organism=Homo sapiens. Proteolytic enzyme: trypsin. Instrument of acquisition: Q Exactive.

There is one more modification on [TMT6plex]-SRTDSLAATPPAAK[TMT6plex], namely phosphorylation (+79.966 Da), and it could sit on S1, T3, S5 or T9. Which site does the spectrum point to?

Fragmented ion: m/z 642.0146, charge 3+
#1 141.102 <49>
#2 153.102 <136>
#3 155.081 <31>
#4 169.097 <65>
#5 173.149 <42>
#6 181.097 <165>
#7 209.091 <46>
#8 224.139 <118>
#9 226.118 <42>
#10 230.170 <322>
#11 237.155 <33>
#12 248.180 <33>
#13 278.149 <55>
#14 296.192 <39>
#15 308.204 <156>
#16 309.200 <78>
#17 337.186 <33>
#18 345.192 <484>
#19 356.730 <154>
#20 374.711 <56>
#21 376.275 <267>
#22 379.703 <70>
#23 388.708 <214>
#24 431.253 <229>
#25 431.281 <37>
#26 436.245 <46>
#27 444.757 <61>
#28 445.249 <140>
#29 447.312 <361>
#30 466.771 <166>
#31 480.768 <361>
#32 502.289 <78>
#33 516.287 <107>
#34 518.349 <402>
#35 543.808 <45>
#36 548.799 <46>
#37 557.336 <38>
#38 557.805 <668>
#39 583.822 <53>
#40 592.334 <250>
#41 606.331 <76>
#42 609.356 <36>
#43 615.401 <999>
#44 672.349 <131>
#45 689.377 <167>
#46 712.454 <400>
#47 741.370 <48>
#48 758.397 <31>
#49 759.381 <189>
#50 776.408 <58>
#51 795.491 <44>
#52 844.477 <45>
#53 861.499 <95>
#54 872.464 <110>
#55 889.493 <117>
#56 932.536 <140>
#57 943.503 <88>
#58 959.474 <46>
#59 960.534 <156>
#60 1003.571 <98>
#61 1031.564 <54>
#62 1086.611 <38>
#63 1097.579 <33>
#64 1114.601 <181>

The assignment to T9 agrees with b(5) 2+ at 388.708, b(7) 2+ at 480.768 and b(7) at 960.534, while the assignment to S5 does not. The evidence from b(4) 2+ at 345.192, b(5) 2+ at 388.708 and b(7) 2+ at 480.768 fits T9 and not T3. T9, not S1, is consistent with b(4) 2+ at 345.192, b(5) 2+ at 388.708 and b(7) 2+ at 480.768. T9 is the site: [TMT6plex]-SRTDSLAAT[Phospho]PPAAK[TMT6plex].

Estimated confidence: secure
Explained peaks: {"int. PA-CO": 141.102, "int. PA": 169.097, "intact tag": 230.170, "b(2) 2+": 237.155, "y(4) 2+": 308.204, "int. PPAA": 337.186, "b(4) 2+": 345.192, "y(5) 2+": 356.730, "y(1)": 376.275, "b(5)-H2O 2+": 379.703, "b(5) 2+": 388.708, "b(6)-H2O 2+": 436.245, "b(6) 2+": 445.249, "y(2)": 447.312, "b(7) 2+": 480.768, "b(8) 2+": 516.287, "y(3)": 518.349, "b(9)-H3PO4 2+": 557.805, "b(10)-H3PO4 2+": 606.331, "p-H3PO4 3+": 609.356, "y(4)": 615.401, "b(4)-NH3": 672.349, "b(4)": 689.377, "y(5)": 712.454, "b(5)-H2O": 758.397, "b(5)-NH3": 759.381, "b(5)": 776.408, "y(6)-H3PO4": 795.491, "a(6)": 861.499, "b(6)-NH3": 872.464, "b(6)": 889.493, "a(7)": 932.536, "b(7)-NH3": 943.503, "b(7)": 960.534, "a(8)": 1003.571, "b(8)": 1031.564, "b(9)-H3PO4": 1114.601}